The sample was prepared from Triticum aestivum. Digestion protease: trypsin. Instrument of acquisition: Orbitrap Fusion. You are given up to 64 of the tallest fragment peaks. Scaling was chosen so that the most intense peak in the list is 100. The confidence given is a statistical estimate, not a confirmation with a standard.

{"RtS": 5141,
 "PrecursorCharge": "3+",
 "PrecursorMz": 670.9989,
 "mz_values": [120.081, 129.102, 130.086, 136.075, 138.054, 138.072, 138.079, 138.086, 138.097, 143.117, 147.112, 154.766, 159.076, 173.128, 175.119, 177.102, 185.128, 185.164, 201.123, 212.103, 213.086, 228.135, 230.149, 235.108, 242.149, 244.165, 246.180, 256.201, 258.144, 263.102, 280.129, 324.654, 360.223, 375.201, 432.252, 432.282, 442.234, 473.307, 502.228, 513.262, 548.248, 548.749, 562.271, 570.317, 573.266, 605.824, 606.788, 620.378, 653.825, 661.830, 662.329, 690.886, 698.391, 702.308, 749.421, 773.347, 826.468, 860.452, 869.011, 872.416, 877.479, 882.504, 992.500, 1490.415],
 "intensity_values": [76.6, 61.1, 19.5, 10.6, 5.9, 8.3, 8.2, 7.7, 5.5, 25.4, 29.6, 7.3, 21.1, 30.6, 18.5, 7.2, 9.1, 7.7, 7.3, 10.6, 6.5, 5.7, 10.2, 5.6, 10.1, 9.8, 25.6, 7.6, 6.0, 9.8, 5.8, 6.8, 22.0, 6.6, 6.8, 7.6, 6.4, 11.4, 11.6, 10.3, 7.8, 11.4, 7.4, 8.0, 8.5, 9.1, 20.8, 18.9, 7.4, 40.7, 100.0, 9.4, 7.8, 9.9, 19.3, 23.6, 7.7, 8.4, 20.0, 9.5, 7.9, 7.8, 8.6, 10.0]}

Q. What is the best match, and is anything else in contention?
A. APDFAAEAVFDQEFINVK
P(correct): 0.99

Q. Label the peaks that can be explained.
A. 120.08: F immonium | 129.10: y1-H2O | 130.09: y1-NH3 | 147.11: y1 | 246.18: y2 | 360.22: y3 | 375.20: int FIN | 473.31: y4 | 502.23: b5 | 573.27: b6 | 620.38: y5 | 702.31: b7 | 749.42: y6 | 773.35: b8 | 860.45: y7-NH3 | 872.42: b9 | 877.48: y7 | 992.50: y8

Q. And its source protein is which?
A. 2-Cys peroxiredoxin BAS1, chloroplastic (TSA, P80602), residues 24 to 41 (shared; other genes: 3).